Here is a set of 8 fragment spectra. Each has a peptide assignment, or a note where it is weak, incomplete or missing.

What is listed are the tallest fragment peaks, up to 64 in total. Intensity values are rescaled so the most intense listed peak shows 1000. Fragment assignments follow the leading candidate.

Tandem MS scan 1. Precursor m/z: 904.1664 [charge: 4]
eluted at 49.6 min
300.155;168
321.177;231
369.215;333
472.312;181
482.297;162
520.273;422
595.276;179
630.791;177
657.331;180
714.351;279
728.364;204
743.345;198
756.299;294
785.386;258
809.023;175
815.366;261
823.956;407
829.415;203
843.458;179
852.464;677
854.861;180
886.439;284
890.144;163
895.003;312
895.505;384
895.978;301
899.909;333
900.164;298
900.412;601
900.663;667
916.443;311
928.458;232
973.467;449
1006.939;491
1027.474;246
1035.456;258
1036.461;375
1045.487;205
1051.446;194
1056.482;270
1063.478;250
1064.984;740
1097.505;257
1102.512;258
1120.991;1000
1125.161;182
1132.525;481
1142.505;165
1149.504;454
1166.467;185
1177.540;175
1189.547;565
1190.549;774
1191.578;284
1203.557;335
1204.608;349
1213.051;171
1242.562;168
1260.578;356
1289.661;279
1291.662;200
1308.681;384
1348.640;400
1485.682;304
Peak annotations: [(321.18, "y3"), (520.27, "y5"), (714.35, "y6"), (785.39, "y7"), (886.44, "y8"), (973.47, "y9"), (1102.51, "y10"), (1189.55, "y11"), (595.28, "y11^2"), (1260.58, "y12"), (630.79, "y12^2"), (1064.98, "y20^2"), (815.37, "b7"), (928.46, "b8"), (1190.55, "b10"), (1348.64, "b12"), (1485.68, "b13"), (743.35, "b13^2"), (1006.94, "b18^2"), (1063.48, "b19^2"), (1120.99, "b20^2"), (1177.54, "b21^2"), (1213.05, "b22^2"), (1242.56, "y12-18"), (1056.48, "y20-17^2"), (1203.56, "y23-18^2"), (899.91, "p-17^4"), (300.16, "int. DLA"), (900.16, "p-17^4 13C"), (900.41, "p-17^4 13C2"), (900.66, "p-17^4 13C3")]
Plausible peptides:
  KLAEEEDLFDSAHPEEGDLDLASESTAH[Carbamidomethyl]AQSSK 65%
  KLAEEEDLFDSAHPEEGDLDLASE[Carbamidomethyl]STAHAQSSK 5%

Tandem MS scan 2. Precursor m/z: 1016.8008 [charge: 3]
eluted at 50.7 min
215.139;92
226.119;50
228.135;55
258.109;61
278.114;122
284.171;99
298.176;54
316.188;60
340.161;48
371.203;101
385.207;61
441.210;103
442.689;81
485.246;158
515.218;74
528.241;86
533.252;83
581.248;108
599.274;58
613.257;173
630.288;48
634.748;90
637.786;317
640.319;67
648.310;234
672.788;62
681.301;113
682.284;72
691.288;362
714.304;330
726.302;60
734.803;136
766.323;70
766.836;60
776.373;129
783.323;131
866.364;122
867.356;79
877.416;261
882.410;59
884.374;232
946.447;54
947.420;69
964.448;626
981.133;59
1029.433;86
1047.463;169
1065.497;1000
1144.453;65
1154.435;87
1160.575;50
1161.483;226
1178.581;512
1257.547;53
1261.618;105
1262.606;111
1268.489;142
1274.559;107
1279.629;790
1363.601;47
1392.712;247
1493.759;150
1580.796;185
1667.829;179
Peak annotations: none
Plausible peptides: unknown

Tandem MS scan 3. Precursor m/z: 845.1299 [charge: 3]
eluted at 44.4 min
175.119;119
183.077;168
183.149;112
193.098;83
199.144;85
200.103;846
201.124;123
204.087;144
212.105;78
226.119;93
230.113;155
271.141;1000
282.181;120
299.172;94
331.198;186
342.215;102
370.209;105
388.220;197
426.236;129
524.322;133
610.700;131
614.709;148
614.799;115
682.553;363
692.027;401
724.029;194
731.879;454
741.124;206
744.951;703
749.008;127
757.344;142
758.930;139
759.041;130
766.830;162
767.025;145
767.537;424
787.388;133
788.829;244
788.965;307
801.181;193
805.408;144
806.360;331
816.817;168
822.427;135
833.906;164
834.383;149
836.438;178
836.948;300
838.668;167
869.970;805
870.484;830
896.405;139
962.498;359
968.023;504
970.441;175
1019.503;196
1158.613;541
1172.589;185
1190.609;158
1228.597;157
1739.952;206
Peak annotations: [(331.20, "y3"), (962.50, "y9"), (1158.61, "y11"), (869.97, "y16^2"), (968.02, "y18^2"), (200.10, "b2"), (271.14, "b3"), (370.21, "b4"), (1739.95, "b17"), (870.48, "b17^2"), (183.08, "b2-17"), (342.22, "a4"), (282.18, "int. PLA"), (299.17, "int. QAV"), (426.24, "int. VTQP")]
Plausible peptides:
  AQAVTQPVPLANK[Carbamidomethyl]PVPAQSTFPSK 35%

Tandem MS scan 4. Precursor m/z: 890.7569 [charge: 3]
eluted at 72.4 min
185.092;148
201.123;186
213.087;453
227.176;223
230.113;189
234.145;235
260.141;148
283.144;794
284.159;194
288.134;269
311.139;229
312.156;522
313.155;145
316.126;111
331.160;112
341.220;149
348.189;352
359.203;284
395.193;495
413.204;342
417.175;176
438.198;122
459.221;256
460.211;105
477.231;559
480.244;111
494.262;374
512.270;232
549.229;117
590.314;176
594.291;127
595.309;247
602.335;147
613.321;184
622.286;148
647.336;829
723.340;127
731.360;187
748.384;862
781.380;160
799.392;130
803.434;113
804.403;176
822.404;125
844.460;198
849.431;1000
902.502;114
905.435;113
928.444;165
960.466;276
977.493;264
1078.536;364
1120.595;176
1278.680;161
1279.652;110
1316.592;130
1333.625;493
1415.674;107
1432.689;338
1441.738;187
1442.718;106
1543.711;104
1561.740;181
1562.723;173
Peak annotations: none
Plausible peptides: none found

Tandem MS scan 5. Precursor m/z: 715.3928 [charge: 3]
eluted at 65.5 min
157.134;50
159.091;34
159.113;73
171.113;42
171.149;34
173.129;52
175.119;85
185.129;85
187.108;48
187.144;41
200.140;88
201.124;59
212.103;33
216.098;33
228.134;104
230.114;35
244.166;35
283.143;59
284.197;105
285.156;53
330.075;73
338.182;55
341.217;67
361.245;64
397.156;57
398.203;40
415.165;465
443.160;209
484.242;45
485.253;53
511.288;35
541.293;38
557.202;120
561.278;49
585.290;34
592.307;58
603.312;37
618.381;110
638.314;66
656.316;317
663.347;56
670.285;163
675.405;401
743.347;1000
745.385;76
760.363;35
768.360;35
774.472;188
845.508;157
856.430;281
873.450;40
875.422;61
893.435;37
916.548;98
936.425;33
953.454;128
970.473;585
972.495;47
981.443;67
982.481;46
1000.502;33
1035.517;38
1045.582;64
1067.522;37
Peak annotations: [(361.25, "y3"), (618.38, "y6"), (675.41, "y7"), (774.47, "y8"), (845.51, "y9"), (916.55, "y10"), (1045.58, "y11"), (171.11, "b2")]
Plausible peptides:
  AVELTQTPASVEAAVGGTVTIK picked at isotope +2 80%
  AVELTQ[Deamidated]TPASVEAAVGGTVTIK picked at isotope +1 5%

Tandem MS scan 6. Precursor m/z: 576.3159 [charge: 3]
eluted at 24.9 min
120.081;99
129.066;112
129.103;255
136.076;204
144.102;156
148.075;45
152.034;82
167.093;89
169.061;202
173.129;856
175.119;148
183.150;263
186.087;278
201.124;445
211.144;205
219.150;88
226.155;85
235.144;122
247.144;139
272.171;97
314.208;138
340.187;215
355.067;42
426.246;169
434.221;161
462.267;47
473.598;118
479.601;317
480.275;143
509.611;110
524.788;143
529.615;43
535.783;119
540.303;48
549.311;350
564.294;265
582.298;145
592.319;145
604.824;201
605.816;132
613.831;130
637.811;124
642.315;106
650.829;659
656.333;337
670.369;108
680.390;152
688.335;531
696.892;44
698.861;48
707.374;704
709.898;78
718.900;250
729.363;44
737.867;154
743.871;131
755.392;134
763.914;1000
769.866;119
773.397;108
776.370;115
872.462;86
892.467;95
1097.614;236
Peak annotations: [(175.12, "y1"), (272.17, "y2"), (680.39, "y5"), (892.47, "y7"), (524.79, "y8^2"), (582.30, "y9^2"), (650.83, "y10^2"), (707.37, "y11^2"), (763.91, "y12^2"), (509.61, "y12^3"), (201.12, "b2"), (314.21, "b3"), (642.32, "y10-17^2"), (698.86, "y11-17^2"), (755.39, "y12-17^2"), (173.13, "a2")]
Plausible peptides:
  TVIIHDRPDITH[Carbamidomethyl]PR 70%

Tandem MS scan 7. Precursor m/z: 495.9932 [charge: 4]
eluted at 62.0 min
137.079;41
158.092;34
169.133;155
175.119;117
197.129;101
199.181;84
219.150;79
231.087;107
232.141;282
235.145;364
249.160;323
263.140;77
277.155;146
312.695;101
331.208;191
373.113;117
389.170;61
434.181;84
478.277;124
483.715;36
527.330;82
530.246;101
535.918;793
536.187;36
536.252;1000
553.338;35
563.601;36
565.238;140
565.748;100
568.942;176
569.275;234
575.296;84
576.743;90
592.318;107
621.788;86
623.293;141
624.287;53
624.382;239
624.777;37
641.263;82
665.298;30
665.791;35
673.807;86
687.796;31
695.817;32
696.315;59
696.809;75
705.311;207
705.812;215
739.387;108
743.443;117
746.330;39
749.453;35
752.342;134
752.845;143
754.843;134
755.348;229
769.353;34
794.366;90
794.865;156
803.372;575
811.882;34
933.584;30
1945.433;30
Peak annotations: [(175.12, "y1"), (232.14, "y2"), (331.21, "y3"), (478.28, "y4"), (592.32, "y5"), (739.39, "y6"), (576.74, "y9^2"), (641.26, "y10^2"), (705.31, "y11^2"), (754.84, "y12^2"), (803.37, "y13^2"), (535.92, "y13^3"), (568.94, "y14^3"), (623.29, "y15^3"), (277.16, "b2"), (621.79, "b10^2"), (752.34, "b12^2"), (158.09, "y1-17"), (575.30, "y5-17"), (746.33, "y12-17^2"), (794.37, "y13-18^2"), (794.87, "y13-17^2"), (249.16, "a2"), (169.13, "int. VP-28"), (197.13, "int. VP"), (235.15, "int. YV-28"), (263.14, "int. YV"), (536.25, "y13^3 13C"), (569.28, "y14^3 13C"), (705.81, "y11^2 13C"), (752.85, "b12^2 13C"), (755.35, "y12^2 13C")]
Plausible peptides:
  LYVPVKEYPDFNFVGR and a calcium ion in place of two protons (+37.947 Da), position not fixed by the fragments 90%
Source protein: KH domain-containing RNA-binding protein QKI (QKI, Q96PU8)
Taxon: Homo sapiens

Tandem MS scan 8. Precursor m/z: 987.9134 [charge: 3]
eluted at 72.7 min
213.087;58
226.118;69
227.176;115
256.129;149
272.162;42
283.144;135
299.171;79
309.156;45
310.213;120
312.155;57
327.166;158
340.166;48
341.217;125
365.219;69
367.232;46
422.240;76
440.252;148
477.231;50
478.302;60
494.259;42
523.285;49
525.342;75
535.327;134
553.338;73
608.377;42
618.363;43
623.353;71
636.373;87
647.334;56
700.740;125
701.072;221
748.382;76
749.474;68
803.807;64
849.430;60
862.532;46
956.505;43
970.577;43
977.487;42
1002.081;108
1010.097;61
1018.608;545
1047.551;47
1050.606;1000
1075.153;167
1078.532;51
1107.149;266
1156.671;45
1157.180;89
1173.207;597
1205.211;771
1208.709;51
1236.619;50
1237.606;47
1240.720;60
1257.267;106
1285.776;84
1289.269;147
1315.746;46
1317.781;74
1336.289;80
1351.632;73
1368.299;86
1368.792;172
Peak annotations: [(970.58, "y8"), (1002.08, "y19^2"), (1050.61, "y20^2"), (1107.15, "y21^2"), (1156.67, "y22^2"), (1205.21, "y23^2"), (1240.72, "y24^2"), (1289.27, "y25^2"), (1317.78, "y26^2"), (1368.30, "y27^2"), (227.18, "b2"), (553.34, "b6"), (862.53, "b9"), (1018.61, "y20-64^2"), (1075.15, "y21-64^2"), (1173.21, "y23-64^2"), (1285.78, "y26-64^2"), (1336.29, "y27-64^2"), (310.21, "b3-18"), (367.23, "b4-18"), (535.33, "b6-18"), (525.34, "a6"), (226.12, "int. GPA"), (256.13, "int. TGP"), (272.16, "int. ITG"), (327.17, "int. TGPA"), (365.22, "int. PAPV"), (478.30, "int. PAPVL"), (1157.18, "y22^2 13C"), (1368.79, "y27^2 13C")]
Plausible peptides:
  IITGPAPVLPPAALRTPTPAGPTIM[Oxidation]PLIR[Methyl] 25%
  IITGPAPVLPPAALR[Methyl]TPTPAGPTIM[Oxidation]PLIR 15%

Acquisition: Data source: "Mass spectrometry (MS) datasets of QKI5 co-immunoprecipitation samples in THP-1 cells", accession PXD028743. Organism(s): Homo sapiens. Experimental condition: strain: THP-1; material: nuclear lysate; treatment: anti-QKI5 immunoprecipitation. Cleavage enzyme: trypsin. Which instrument and fragmentation? Q Exactive and HCD.